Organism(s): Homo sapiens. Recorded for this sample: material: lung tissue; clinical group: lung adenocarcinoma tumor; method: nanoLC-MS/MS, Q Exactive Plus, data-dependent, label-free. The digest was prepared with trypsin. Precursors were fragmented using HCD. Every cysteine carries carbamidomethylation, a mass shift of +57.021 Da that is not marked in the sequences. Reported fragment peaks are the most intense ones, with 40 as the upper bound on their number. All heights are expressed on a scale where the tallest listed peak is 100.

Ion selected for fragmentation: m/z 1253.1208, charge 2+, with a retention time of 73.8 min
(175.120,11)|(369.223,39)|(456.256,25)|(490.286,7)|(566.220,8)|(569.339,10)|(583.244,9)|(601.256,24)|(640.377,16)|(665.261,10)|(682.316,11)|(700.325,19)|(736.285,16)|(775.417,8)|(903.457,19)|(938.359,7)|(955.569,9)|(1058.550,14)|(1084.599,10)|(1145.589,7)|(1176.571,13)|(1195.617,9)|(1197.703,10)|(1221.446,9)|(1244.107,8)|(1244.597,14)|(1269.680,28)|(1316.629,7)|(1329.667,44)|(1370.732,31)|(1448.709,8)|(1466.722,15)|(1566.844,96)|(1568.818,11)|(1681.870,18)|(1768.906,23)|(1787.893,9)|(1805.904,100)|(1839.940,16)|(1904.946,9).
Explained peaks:
490.286 → y4
775.417 → y7
1058.550 → y9
1145.589 → y10
1329.667 → y12
1466.722 → y13
1805.904 → y16
903.457 → y16^2+
601.256 → b6
700.325 → b7
1176.571 → b11
1448.709 → y13-H2O
1787.893 → y16-H2O
583.244 → b6-H2O
682.316 → b7-H2O
1244.107 → parent-H2O^2+
1244.597 → parent-NH3^2+
Top candidate: DGTQQAVPLEHPSSPWGLN(deam)LTEK [90%]
PTMs: deamidation on N19; Formula: C110H169N29O38; Error: +3.5 ppm; Bonds covered: 8 of 22; Source protein: Latent-transforming growth factor beta-binding protein 2 (LTBP2, Q14767); Position in protein: 325-347; Organism: Homo sapiens; Neutral mass: 2504.227 Da; Order not shown by the fragments: D1-A6, P8-E10, P12-S13, P15-W16, G17-N19, L20-K23